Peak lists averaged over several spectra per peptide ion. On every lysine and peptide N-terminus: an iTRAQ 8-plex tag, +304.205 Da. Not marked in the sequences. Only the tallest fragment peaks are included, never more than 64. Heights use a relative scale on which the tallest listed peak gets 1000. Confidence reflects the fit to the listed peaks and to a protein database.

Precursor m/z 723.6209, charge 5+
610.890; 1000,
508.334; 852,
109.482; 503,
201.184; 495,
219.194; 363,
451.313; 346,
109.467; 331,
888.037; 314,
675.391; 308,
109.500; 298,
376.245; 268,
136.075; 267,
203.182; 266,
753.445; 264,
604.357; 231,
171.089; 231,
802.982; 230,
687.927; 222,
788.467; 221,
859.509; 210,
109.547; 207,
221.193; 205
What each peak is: 451.313 -> y_1 +K | 508.334 -> y_2 +G | 376.245 -> b_1 +A | 604.357 -> b_3 +VE | 675.391 -> b_4 +A | 788.467 -> b_5 +I | 610.890 -> b_6²⁺ +K | 687.927 -> b_8²⁺ +PG | 753.445 -> b_9²⁺ +M | 802.982 -> b_10²⁺ +V | 859.509 -> b_11²⁺ +L | 888.037 -> b_12²⁺ +G
Top candidate: AVEAIKPGMVLGLGTGSTAAFAVDQIGK
P(correct): 0.90
Elemental formula: C141[13C]21H273N40[15N]3O46S
Cleavages seen: 12 of 27
From protein: Probable ribose-5-phosphate isomerase 3, chloroplastic (RPI3, Q9S726)
Protein positions: 56-83
Organism: Arabidopsis thaliana
Residues the ladder does not order: V2-E3, P7-G8, L13-I26

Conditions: Organism: Arabidopsis thaliana. How were the ions fragmented? By HCD.